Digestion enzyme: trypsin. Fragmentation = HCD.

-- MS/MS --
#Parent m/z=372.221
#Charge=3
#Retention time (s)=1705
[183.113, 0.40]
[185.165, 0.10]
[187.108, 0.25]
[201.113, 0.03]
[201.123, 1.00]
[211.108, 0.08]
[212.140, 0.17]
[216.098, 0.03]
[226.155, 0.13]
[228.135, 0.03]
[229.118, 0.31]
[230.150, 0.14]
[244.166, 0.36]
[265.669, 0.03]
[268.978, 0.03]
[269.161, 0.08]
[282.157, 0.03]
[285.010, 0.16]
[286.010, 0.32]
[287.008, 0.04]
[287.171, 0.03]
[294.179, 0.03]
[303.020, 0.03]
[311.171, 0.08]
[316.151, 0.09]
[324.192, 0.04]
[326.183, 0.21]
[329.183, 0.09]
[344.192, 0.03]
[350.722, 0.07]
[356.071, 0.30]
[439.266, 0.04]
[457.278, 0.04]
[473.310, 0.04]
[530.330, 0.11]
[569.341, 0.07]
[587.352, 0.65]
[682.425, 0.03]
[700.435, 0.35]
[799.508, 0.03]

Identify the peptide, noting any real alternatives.
1) SVEVLGGTKPK - 99%

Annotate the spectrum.
187.108: b2; 216.098: GGT internal; 226.155: y2-H2O; 228.135: LGG internal; 244.166: y2; 265.669: y5^2; 269.161: GTK-H2O internal; 287.171: GTK internal; 294.179: y6^2; 316.151: b3; 329.183: LGGT internal; 344.192: GGTK internal; 350.722: y7^2; 473.310: y4; 530.330: y5; 569.341: y6-H2O; 587.352: y6; 682.425: y7-H2O; 700.435: y7; 799.508: y8